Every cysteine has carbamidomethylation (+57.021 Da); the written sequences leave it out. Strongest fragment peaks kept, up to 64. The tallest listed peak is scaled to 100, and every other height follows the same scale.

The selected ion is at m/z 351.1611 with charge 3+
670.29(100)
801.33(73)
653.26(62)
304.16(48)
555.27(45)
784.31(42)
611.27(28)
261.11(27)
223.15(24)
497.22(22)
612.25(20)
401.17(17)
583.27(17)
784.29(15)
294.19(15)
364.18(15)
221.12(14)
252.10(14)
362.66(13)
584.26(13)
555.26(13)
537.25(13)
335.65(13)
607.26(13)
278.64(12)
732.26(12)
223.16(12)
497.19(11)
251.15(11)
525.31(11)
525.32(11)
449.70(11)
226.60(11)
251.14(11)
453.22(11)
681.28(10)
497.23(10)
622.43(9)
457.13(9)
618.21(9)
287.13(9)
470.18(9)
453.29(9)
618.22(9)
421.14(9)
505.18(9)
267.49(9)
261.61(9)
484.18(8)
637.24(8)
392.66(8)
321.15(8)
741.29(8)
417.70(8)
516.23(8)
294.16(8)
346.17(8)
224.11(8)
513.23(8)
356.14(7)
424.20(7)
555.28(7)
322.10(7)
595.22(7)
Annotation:
- 221.12: y3 2+
- 223.16: a2
- 251.15: b2
- 287.13: y2-NH3
- 304.16: y2
- 335.65: y5 2+
- 364.18: b3-H2O
- 392.66: y6-NH3 2+
- 401.17: y6 2+
- 424.20: y3-NH3
- 497.22: b4
- 537.25: y4-H2O
- 555.27: y4
- 583.27: a5
- 611.27: b5
- 653.26: y5-NH3
- 670.29: y5
- 784.31: y6-NH3
- 801.33: y6
Candidates:
1. HIMDNHER - confident
Modifications: none | Molecular formula: C42H66N16O14S | Calculated mass: 1050.4665 Da | Precursor error: -4.8 ppm | Matched intensity: 53% | Backbone bonds with an ion: 5 of 7 | Protein match: Uncharacterized protein (NEF87_003947, A0ABY6HZA1) | Protein positions: 285-292 | Neutral mass: 1050.461 Da | Order not fixed by the main ion series: H1-I2, E7-R8

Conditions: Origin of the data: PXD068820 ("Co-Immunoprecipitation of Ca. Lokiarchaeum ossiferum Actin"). The biological material was derived from Candidatus Lokiarchaeum ossiferum. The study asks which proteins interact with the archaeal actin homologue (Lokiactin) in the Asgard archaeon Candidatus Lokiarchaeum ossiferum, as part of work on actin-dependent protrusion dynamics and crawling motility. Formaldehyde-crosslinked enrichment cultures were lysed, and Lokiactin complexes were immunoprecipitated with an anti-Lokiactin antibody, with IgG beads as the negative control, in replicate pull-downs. Peptides were generated by digestion with trypsin. Instrument | timsTOF HT.